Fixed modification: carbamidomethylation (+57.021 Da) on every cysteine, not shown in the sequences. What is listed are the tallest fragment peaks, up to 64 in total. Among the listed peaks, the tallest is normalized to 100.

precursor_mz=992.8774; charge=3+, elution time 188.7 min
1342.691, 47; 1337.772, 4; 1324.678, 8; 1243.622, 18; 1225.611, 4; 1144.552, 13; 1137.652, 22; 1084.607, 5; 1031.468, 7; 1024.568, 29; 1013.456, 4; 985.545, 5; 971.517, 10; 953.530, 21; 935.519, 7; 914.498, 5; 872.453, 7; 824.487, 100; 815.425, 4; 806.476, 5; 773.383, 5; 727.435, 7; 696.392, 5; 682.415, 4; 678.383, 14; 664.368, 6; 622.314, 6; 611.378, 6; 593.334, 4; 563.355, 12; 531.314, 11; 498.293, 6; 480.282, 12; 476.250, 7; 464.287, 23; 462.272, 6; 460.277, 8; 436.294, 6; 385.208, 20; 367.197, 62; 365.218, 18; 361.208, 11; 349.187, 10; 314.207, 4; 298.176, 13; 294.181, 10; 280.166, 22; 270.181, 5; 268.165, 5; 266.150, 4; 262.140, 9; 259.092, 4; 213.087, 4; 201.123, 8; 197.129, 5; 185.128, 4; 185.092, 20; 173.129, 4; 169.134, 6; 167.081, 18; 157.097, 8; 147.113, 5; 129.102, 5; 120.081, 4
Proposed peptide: EELGPDKFDIVVPSLSILAEPPVAVVDK
Estimated probability: 99%
Elemental formula: C137H222N30O43 | Calculated monoisotopic mass: 2975.6107 Da | Cleavages seen: 16 of 27 | Protein: Sulfate-binding protein (sbp, A0ABR4R9Y7) | Protein positions: 238-265 | Species: Bordetella bronchiseptica | Neutral mass: 2975.610 Da
Fragment ions: 147.11 -> y1; 262.14 -> y2; 361.21 -> y3; 460.28 -> y4; 531.31 -> y5; 727.44 -> y7; 824.49 -> y8; 953.53 -> y9; 1024.57 -> y10; 1137.65 -> y11; 1337.77 -> y13; 259.09 -> b2; 1031.47 -> b9; 1144.55 -> b10; 1243.62 -> b11; 622.31 -> b11²⁺; 1342.69 -> b12; 129.10 -> y1-H2O; 806.48 -> y8-H2O; 935.52 -> y9-H2O; 1013.46 -> b9-H2O; 1225.61 -> b11-H2O; 1324.68 -> b12-H2O; 157.10 -> internal-PS-CO; 167.08 -> internal-PS-H2O; 169.13 -> internal-VP-CO; 173.13 -> internal-SL-CO; 185.09 -> internal-PS; 185.13 -> internal-LA; 197.13 -> internal-VP; 201.12 -> internal-SL; 213.09 -> internal-PD; 268.17 -> internal-LGP; 270.18 -> internal-VAV; 280.17 -> internal-PSL-H2O; 294.18 -> internal-PPV; 298.18 -> internal-PSL; 314.21 -> internal-LSI; 365.22 -> internal-PPVA; 385.21 -> internal-PSLS; 464.29 -> internal-PPVAV; 498.29 -> internal-PSLSI; 563.36 -> internal-PPVAVV; 611.38 -> internal-PSLSIL; 120.08 -> imm F

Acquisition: Species of origin: Bordetella bronchiseptica. The study examines how Bordetella species cope with copper excess. Bacteria grown in Stainer-Scholte medium with or without 2 mM CuSO4 were analysed by shotgun proteomics of soluble and insoluble fractions to find copper-induced proteins. French press lysis; ultracentrifugation into soluble and insoluble fractions; short SDS-PAGE stacking, one gel slice per sample, in-gel trypsin digestion; nanoLC C18 500 mm, 170 min gradient; Q Exactive HCD top-15 DDA. Sample conditions: material: cells; medium: Stainer-Scholte medium. Proteins were cut into peptides with trypsin. Recorded on Q Exactive.